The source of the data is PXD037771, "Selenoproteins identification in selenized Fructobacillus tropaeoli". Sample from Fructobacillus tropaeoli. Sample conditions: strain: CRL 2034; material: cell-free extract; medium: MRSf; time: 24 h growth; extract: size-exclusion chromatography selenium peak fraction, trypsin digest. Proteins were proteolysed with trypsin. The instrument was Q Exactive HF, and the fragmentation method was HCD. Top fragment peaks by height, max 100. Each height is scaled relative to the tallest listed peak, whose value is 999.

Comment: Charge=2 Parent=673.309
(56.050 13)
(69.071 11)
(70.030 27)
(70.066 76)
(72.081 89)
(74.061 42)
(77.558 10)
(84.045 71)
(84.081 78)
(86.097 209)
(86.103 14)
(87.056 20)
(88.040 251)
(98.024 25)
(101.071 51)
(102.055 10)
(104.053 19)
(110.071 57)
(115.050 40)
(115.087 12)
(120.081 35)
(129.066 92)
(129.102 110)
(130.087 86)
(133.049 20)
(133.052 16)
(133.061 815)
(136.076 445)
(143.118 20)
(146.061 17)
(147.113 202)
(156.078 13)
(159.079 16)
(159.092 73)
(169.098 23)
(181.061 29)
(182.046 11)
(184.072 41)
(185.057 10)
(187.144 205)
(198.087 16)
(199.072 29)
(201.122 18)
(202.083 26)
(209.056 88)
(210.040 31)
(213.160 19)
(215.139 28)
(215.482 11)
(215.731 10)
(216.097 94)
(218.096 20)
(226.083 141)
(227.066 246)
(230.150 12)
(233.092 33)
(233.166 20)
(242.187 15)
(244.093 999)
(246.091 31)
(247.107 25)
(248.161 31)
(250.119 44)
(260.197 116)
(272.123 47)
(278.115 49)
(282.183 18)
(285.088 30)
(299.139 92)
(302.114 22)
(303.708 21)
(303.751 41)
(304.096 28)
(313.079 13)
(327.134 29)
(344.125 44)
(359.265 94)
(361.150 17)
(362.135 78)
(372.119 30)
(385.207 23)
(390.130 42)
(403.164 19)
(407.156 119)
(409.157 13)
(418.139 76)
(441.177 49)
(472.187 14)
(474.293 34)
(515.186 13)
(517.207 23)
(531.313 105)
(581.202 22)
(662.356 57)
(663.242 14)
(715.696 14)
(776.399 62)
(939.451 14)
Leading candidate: DQYYNMGDVLK
Confidence: confident
Alternatives: none found
Mods: none
Molecular formula: C59H88N14O20S
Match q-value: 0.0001
Protein: Peptidase T (pepT, A0ABN9YQ02)
Protein positions: 322-332
Species: Fructobacillus tropaeoli
Peak assignments:
* 147.113 = y1
* 260.197 = y2
* 359.265 = y3
* 474.293 = y4
* 531.313 = y5
* 662.356 = y6
* 776.399 = y7
* 939.451 = y8
* 244.093 = b2
* 407.156 = b3
* 129.102 = y1-H2O
* 130.087 = y1-NH3
* 242.187 = y2-H2O
* 226.083 = b2-H2O
* 227.066 = b2-NH3
* 390.130 = b3-NH3
* 88.040 = a1
* 216.097 = a2
* 213.160 = int. VL
* 218.096 = int. NM-CO
* 246.091 = int. NM
* 250.119 = int. YN-CO
* 272.123 = int. GDV
* 278.115 = int. YN
* 299.139 = int. YY-CO
* 304.096 = int. MGD
* 327.134 = int. YY
* 385.207 = int. GDVL
* 403.164 = int. MGDV
* 409.157 = int. YNM
* 418.139 = int. NMGD
* 441.177 = int. YYN
* 72.081 = imm(V)
* 84.045 = imm(Q-NH3)
* 84.081 = imm(K-NH3)
* 86.097 = imm(L/I)
* 87.056 = imm(N)
* 101.071 = imm(Q)
* 104.053 = imm(M)
* 136.076 = imm(Y)